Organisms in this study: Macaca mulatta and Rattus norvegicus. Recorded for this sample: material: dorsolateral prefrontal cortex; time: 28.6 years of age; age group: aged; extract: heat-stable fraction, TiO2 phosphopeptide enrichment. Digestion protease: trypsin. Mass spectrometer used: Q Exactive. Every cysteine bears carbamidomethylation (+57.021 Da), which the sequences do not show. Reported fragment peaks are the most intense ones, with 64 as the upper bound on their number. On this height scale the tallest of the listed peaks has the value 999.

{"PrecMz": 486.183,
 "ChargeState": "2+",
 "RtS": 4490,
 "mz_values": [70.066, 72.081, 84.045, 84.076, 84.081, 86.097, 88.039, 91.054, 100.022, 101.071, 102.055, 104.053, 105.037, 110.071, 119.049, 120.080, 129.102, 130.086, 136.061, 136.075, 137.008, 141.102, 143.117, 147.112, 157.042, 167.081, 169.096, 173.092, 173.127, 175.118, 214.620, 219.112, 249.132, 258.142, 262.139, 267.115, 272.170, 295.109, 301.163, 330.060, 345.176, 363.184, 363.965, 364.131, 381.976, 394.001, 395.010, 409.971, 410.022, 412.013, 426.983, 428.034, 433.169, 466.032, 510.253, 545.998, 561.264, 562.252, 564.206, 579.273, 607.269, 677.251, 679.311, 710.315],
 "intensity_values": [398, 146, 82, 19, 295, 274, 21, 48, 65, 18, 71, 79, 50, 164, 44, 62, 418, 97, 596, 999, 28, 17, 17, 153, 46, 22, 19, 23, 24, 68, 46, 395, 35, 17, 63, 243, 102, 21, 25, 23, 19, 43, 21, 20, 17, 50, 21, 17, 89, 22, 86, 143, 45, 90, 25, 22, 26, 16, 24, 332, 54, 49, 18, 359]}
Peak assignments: 147.112 = y1 | 262.139 = y2 | 363.184 = y3 | 510.253 = y4 | 677.251 = y5 | 295.109 = b2 | 129.102 = y1-H2O | 130.086 = y1-NH3 | 345.176 = y3-H2O | 579.273 = y5-H3PO4 | 710.315 = y6-H3PO4 | 364.131 = b3-H3PO4 | 267.115 = a2 | 84.081 = immonium K-NH3 | 88.039 = immonium D | 104.053 = immonium M | 120.080 = immonium F | 136.075 = immonium Y
Putative peptide: YMS(+79.97)FTDK (confidence 99%)
PTMs: phosphorylation on S3 | Bond coverage: 5 of 6 | Precursor neutral mass: 970.351 Da | Residues the ladder does not order: Y1-M2